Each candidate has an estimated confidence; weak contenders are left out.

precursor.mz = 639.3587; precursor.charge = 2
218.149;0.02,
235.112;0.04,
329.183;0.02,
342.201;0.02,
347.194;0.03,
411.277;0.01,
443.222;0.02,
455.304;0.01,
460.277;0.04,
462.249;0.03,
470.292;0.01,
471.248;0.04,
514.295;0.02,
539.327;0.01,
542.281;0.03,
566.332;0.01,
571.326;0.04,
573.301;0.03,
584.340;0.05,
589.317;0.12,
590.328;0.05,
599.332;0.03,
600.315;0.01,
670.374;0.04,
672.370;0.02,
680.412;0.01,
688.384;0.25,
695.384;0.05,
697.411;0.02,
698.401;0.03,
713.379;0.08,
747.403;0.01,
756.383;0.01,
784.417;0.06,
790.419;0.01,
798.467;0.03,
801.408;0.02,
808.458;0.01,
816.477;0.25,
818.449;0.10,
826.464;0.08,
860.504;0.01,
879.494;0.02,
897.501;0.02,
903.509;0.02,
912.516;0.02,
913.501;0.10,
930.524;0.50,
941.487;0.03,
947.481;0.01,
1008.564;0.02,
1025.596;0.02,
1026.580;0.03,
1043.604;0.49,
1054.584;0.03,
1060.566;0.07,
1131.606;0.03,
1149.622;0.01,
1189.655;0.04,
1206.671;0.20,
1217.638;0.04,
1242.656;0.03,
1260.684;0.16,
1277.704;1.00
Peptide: AYLNKVELEAK (firm)
Modified residues: none
Formula: C58H96N14O18
Bonds covered: 10 of 10
From protein: Keratin, type II cytoskeletal 4 (KRT4, P19013)
Residues: 251-261
Specificity: one end was not made by the enzyme
Assignments:
m/z 218.149: y2
m/z 347.194: y3
m/z 460.277: y4
m/z 589.317: y5
m/z 688.384: y6
m/z 816.477: y7
m/z 930.524: y8
m/z 1043.604: y9
m/z 1206.671: y10
m/z 235.112: b2
m/z 590.328: b5
m/z 818.449: b7
m/z 1060.566: b9
m/z 1131.606: b10
m/z 329.183: y3-H2O
m/z 670.374: y6-H2O
m/z 798.467: y7-H2O
m/z 912.516: y8-H2O
m/z 1025.596: y9-H2O
m/z 1026.580: y9-NH3
m/z 1189.655: y10-NH3
m/z 573.301: b5-NH3
m/z 672.370: b6-NH3
m/z 801.408: b7-NH3
m/z 913.501: b8-H2O
m/z 1277.704: p
m/z 342.201: internal VEL
m/z 471.248: internal VELE

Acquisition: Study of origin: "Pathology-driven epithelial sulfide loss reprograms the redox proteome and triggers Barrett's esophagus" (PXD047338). The sample was taken from Homo sapiens. Sample conditions: material: esophageal biopsy. Protease used: trypsin. The mass spectrometer used for acquisition was timsTOF Pro 2.